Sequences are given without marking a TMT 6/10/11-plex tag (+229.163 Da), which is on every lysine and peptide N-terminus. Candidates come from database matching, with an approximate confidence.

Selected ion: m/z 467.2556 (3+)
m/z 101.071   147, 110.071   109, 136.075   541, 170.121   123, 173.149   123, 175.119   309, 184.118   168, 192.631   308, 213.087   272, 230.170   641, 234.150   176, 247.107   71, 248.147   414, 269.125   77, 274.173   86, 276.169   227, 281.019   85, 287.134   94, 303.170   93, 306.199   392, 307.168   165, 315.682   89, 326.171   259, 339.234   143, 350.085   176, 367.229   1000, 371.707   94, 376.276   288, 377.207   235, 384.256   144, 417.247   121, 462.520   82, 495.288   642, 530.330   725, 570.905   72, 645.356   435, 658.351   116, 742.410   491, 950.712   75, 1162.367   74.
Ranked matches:
  HQYPDLIER, probability 99%
PTMs: only the fixed ones
Molecular formula: C60[13C]4H99N16[15N]O18
Precursor mass error: -0.6 ppm
Cleavages seen: 7 of 8
Taxon: Canis lupus
Precursor neutral mass: 1398.745 Da
Stretches of unproven order: I7-E8
Assigned peaks:
m/z 101.071: imm(Q)
m/z 110.071: imm(H)
m/z 136.075: imm(Y)
m/z 175.119: y1
m/z 184.118: b1(2+)
m/z 213.087: int PD
m/z 230.170: cleaved tag
m/z 248.147: b2(2+)
m/z 287.134: y2-NH3
m/z 326.171: int PDL
m/z 339.234: a1
m/z 367.229: b1
m/z 371.707: y6(2+)
m/z 417.247: y3
m/z 495.288: b2
m/z 530.330: y4
m/z 645.356: y5
m/z 658.351: b3
m/z 742.410: y6

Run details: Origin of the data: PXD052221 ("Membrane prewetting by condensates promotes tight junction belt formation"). The origin of the sample is Canis lupus familiaris. The sample: strain: MDCK-II. Digestion was done with trypsin. MS/MS acquired on Orbitrap Fusion Lumos.